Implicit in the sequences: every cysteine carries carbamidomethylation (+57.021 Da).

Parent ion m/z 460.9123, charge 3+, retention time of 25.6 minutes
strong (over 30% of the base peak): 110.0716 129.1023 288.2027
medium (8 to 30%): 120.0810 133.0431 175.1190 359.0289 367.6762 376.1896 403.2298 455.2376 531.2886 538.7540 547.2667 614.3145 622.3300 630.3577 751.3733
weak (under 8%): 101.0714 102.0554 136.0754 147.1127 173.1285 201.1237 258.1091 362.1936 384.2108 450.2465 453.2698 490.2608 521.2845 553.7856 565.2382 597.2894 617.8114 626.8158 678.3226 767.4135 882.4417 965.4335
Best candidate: KEQLDHVQDIR
Confidence: 0.99
Formula: C58H97N19O20; Precursor error: -0.5 ppm; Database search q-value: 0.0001; Species: Giardia intestinalis; Order not fixed by the main ion series: E2-L4
Ion assignments: y1 at 175.1190 | y2 at 288.2027 | y3 at 403.2298 | y4 at 531.2886 | y5 at 630.3577 | y6 at 767.4135 | y6²⁺ at 384.2108 | y7 at 882.4417 | y10²⁺ at 626.8158 | b5 at 614.3145 | b6 at 751.3733 | b6²⁺ at 376.1896 | b9²⁺ at 547.2667 | y9-NH3²⁺ at 553.7856 | y10-H2O²⁺ at 617.8114 | b5-NH3 at 597.2894 | b6-NH3²⁺ at 367.6762 | b9-NH3²⁺ at 538.7540 | parent-NH3³⁺ at 455.2376 | int. EQ at 258.1091 | imm(Q) at 101.0714 | imm(E) at 102.0554 | imm(H) at 110.0716

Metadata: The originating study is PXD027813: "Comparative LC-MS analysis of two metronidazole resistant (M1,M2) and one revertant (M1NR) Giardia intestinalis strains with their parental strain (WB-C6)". Sample origin: Giardia lamblia ATCC 50803. Digestion: trypsin. The mass spectrometer used was Q Exactive Plus, with HCD as the fragmentation method.